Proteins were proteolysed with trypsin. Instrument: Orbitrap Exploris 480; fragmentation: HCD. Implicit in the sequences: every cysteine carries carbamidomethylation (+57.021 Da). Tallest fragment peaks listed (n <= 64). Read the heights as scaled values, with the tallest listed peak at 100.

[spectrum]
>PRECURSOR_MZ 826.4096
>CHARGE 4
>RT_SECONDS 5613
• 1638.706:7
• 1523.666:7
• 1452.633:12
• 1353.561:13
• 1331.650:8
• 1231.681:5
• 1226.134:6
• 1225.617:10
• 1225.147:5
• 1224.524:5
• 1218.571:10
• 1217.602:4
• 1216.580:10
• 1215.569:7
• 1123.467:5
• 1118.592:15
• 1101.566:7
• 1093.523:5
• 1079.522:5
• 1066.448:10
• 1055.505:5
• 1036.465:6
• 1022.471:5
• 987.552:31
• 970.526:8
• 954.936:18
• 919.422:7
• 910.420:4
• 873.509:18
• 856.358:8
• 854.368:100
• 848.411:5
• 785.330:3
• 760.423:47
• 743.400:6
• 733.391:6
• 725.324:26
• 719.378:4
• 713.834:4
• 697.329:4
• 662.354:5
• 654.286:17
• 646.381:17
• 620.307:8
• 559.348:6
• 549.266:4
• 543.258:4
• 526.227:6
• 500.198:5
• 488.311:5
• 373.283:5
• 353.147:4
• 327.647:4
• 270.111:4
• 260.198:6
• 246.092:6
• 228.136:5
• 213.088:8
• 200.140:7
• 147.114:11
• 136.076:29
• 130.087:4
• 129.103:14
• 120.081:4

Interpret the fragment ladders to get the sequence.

Given a precursor m/z of 826.4096 and a charge of 4+, the neutral mass equals 3301.609 Da.

From a start of water plus a proton (19.018), the y ions read from the C-terminal end:
y1 147.114: +128.096 = K
y2 260.198: +113.084 = L/I
y3 373.283: +113.085 = L/I
y4 488.311: +115.028 = D
y5 559.348: +71.037 = A
y6 646.381: +87.033 = S
y7 760.423: +114.042 = N
y8 873.509: +113.086 = L/I
y9 987.552: +114.043 = N
y10 1118.592: +131.040 = M
y11 1231.681: +113.089 = L/I
Mass difference, last y ion to MH+: 2070.94 = residues not identified by this step

b series from the N-terminal end, starting value H+ (1.007):
b? 526.227: +525.220 = residues not identified by this step
b? 654.286: +128.059 = Q
b? 725.324: +71.038 = A
b? 854.368: +129.044 = E
b? 1066.448: +212.080 = a gap that could be D + P
b? 1123.467: +57.019 = G
b? 1224.524: +101.057 = T
b? 1353.561: +129.037 = E
b? 1452.633: +99.072 = V
b? 1523.666: +71.033 = A
b? 1638.706: +115.040 = D

Between the cleavages of b 1638.706 and y 1231.681, by the precursor mass: 433.24 = residues not identified by this step

Reading, N- to C-terminus: [525.220 Da]QAE[212.080 Da]GTEVAD[433.24 Da]LMNLNSADLLK (unresolved stretches are given as masses). Any L could be I.

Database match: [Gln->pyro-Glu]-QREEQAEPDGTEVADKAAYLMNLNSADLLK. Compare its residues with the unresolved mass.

525.220 Da is [Gln->pyro-Glu]-QREE, whose residues add up to 525.218.
212.080 Da is PD, whose residues add up to 212.080.
433.24 Da is KAAY, whose residues add up to 433.233.
Peptide mass: 3301.577 Da (calculated).

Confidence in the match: high, 99%
Fragment annotation: 147.114 (y1), 260.198 (y2), 373.283 (y3), 488.311 (y4), 559.348 (y5), 646.381 (y6), 760.423 (y7), 873.509 (y8), 987.552 (y9), 1118.592 (y10), 1231.681 (y11), 733.391 (y13++), 526.227 (b4), 654.286 (b5), 327.647 (b5++), 725.324 (b6), 854.368 (b7), 1066.448 (b9), 1123.467 (b10), 1224.524 (b11), 1353.561 (b12), 1452.633 (b13), 1523.666 (b14), 1638.706 (b15), 919.422 (b17++), 954.936 (b18++), 1036.465 (b19++), 129.103 (y1-H2O), 130.087 (y1-NH3), 743.400 (y7-NH3), 970.526 (y9-NH3), 1101.566 (y10-NH3), 910.420 (b17-H2O++), 697.329 (a6), 200.140 (int. KA), 213.088 (int. PD), 228.136 (int. NL), 246.092 (int. MN), 270.111 (int. PDG), 500.198 (int. PDGTE), 543.258 (int. REEQ), 136.076 (imm. Y)